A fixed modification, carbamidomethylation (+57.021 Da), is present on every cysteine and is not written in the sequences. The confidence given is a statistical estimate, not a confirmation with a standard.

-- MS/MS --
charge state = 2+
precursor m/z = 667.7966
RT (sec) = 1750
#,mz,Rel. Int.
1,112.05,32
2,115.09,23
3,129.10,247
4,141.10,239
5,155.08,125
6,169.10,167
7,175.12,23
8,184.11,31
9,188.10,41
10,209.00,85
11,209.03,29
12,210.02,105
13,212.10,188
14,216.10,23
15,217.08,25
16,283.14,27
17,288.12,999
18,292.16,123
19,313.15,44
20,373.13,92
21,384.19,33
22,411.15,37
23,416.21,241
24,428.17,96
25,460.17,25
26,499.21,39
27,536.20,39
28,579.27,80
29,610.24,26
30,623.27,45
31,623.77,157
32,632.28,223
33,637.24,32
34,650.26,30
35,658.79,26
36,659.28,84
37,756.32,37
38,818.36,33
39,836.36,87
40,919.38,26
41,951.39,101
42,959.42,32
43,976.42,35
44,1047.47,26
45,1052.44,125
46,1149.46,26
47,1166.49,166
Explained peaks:
y3 +PGD 288.12
y4 +K 416.21
y5 +Y 579.27
y7 +EQ 836.36
y8 +D 951.39
y9 +T 1052.44
y10 +N 1166.49
y11++ +P 632.28
b2 +AP 169.10
b3 +N 283.14
b4 +T 384.19
b5 +D 499.21
b7 +EQ 756.32
b8 +Y 919.38
b9 +K 1047.47
y7-H2O 818.36
y10-NH3 1149.46
y11-H2O++ 623.27
y11-NH3++ 623.77
b6-H2O 610.24
a2 141.10
precursor-H2O++ 658.79
precursor-NH3++ 659.28
internal PG 155.08
internal PN-CO 184.11
internal NT-CO 188.10
internal PN 212.10
internal NT 216.10
internal TD 217.08
internal YK 292.16
internal PNT 313.15
internal DEQ 373.13
internal PNTD 428.17
internal NTDE 460.17
internal DEQY 536.20
Hits:
- APNTDEQYKPGD, probability 99%
Modifications: none
Formula: C56H83N15O23
Bond coverage: 8 of 11
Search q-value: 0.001
Protein match: Prealbumin-like fold domain-containing protein (RAM_41670, A0A9R0P5Q8)
Position in protein: 77-88
Protein's organism: Amycolatopsis mediterranei
Order not fixed by the main ion series: E6-Q7, P10-D12

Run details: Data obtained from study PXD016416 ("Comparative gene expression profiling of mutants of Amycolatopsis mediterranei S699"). Biological source: Amycolatopsis mediterranei S699. Sample details: material: cells. The protease used was trypsin. The mass spectrometer used for acquisition was Q Exactive.